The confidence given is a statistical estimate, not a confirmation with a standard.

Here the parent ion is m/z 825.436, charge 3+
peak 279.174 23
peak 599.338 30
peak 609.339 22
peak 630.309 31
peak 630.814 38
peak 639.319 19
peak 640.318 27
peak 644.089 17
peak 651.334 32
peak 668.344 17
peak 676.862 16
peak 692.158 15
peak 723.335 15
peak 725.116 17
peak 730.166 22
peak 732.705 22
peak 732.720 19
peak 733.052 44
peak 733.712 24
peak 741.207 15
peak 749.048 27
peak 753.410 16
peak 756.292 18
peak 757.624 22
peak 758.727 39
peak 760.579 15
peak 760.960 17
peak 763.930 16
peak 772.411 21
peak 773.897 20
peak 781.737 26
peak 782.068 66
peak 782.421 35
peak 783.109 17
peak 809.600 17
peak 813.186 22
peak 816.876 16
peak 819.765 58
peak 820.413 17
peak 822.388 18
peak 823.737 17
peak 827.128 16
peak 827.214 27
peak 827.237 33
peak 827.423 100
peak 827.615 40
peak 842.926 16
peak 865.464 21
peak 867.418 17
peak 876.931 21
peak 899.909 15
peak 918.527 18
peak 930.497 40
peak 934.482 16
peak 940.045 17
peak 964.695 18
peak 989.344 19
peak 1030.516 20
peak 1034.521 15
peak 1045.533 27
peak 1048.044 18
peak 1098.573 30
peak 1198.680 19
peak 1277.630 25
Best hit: VTLASHHPADFTPAVHASLDKFL (about even, 45%) or VTLASHHPADFTPAVHASLDKFI (about even, 45%)
Leucine and isoleucine cannot be told apart here.
Identified fragments (best match):
peak 279.174 23 = y2
peak 599.338 30 = y11^2
peak 609.339 22 = b6
peak 630.309 31 = b12-18^2
peak 630.814 38 = b12-18^2 13C
peak 639.319 19 = b12^2
peak 640.318 27 = unassigned
peak 644.089 17 = unassigned
peak 651.334 32 = unassigned
peak 668.344 17 = unassigned
peak 676.862 16 = unassigned
peak 692.158 15 = unassigned
peak 723.335 15 = unassigned
peak 725.116 17 = unassigned
peak 730.166 22 = unassigned
peak 732.705 22 = unassigned
peak 732.720 19 = unassigned
peak 733.052 44 = unassigned
peak 733.712 24 = unassigned
peak 741.207 15 = unassigned
peak 749.048 27 = unassigned
peak 753.410 16 = unassigned
peak 756.292 18 = unassigned
peak 757.624 22 = unassigned
peak 758.727 39 = y21^3
peak 760.579 15 = unassigned
peak 760.960 17 = unassigned
peak 763.930 16 = unassigned
peak 772.411 21 = unassigned
peak 773.897 20 = unassigned
peak 781.737 26 = unassigned
peak 782.068 66 = unassigned
peak 782.421 35 = unassigned
peak 783.109 17 = unassigned
peak 809.600 17 = unassigned
peak 813.186 22 = unassigned
peak 816.876 16 = unassigned
peak 819.765 58 = precursor-17^3
peak 820.413 17 = unassigned
peak 822.388 18 = unassigned
peak 823.737 17 = unassigned
peak 827.128 16 = unassigned
peak 827.214 27 = unassigned
peak 827.237 33 = unassigned
peak 827.423 100 = unassigned
peak 827.615 40 = unassigned
peak 842.926 16 = unassigned
peak 865.464 21 = unassigned
peak 867.418 17 = unassigned
peak 876.931 21 = unassigned
peak 899.909 15 = unassigned
peak 918.527 18 = unassigned
peak 930.497 40 = y8
peak 934.482 16 = unassigned
peak 940.045 17 = unassigned
peak 964.695 18 = unassigned
peak 989.344 19 = unassigned
peak 1030.516 20 = unassigned
peak 1034.521 15 = b20^2
peak 1045.533 27 = y19^2
peak 1048.044 18 = unassigned
peak 1098.573 30 = b21^2
peak 1198.680 19 = unassigned
peak 1277.630 25 = b12

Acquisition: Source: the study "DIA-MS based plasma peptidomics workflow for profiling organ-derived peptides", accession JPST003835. The biological material was derived from Mus musculus. The sample: material: liver; extract: endogenous peptide extract. Protease: none. MS used: timsTOF HT.